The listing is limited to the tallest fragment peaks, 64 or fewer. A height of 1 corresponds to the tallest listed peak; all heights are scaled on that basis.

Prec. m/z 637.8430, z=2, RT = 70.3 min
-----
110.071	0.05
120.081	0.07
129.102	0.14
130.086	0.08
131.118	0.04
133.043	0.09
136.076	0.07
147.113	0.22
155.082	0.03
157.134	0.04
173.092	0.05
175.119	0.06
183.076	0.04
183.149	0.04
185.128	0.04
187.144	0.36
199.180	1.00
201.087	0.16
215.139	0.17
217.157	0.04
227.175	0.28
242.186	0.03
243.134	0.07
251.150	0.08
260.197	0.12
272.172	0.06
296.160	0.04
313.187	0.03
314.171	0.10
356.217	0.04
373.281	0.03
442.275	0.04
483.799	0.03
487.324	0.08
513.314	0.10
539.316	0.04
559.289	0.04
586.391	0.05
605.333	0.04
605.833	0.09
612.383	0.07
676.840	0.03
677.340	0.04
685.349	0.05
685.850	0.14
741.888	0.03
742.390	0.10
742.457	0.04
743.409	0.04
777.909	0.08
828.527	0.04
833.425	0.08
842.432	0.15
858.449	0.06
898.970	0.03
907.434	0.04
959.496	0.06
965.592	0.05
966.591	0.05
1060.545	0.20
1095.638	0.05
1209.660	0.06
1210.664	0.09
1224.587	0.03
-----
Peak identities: 187.14 a2, 1060.55 y10, 215.14 b2, 513.31 y5, 612.38 y6, 858.45 y8, 959.50 y9, 175.12 y1, 272.17 y2, 442.28 y4
Putative peptide: TITTDMVAAVPR, confident, 99%
Modified residues: none
Molecular formula: C54H95N15O18S
Monoisotopic mass: 1273.6700 Da
Mass error: +1.1 ppm
Bonds covered: 8 of 11
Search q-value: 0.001
Species: Phaffia rhodozyma
Observed mass: 1273.671 Da
Order taken from the database: T1-I2, D5-M6, A9-V10

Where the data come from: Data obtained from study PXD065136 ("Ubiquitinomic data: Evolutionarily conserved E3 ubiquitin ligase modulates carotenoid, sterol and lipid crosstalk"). Species sampled: Phaffia rhodozyma. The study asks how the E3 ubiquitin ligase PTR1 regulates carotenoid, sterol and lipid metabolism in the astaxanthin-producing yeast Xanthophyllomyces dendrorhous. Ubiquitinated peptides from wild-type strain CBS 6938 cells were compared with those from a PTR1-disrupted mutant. The sample: strain: CBS 6938; material: cells; time: 12 h culture; extract: K-ε-GG ubiquitin remnant peptide enrichment. Peptides were generated by digestion with trypsin. Acquisition details: instrument Q Exactive HF-X, fragmentation HCD.